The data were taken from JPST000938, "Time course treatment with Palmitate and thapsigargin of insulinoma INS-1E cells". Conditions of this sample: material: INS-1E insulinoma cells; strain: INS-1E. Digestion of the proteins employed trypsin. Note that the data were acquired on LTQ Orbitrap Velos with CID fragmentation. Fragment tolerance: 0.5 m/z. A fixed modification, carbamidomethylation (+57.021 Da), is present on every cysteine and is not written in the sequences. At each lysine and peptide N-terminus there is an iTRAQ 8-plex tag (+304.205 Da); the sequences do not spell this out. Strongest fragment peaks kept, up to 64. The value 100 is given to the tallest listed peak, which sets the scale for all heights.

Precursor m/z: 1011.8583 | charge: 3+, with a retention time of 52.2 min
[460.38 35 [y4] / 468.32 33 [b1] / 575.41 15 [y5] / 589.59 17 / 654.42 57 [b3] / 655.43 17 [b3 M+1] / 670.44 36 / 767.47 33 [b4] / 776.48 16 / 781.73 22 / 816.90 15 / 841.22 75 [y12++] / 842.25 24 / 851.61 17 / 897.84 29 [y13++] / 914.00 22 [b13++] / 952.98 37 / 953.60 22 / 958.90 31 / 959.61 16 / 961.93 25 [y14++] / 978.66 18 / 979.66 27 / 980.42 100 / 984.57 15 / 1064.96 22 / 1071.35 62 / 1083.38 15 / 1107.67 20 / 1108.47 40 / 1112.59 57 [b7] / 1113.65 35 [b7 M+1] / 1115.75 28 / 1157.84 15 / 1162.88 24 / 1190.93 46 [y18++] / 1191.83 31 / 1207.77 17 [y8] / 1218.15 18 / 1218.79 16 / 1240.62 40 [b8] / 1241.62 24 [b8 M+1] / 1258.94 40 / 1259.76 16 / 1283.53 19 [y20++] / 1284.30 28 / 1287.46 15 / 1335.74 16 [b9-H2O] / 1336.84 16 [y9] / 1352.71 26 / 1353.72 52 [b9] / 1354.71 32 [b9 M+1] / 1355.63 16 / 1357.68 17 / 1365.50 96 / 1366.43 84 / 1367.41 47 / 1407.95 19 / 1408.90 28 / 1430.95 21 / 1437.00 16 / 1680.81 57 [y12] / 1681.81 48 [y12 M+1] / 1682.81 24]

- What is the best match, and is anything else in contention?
  YADLTEDQLPSCESLKDTIAR [confident, 99%]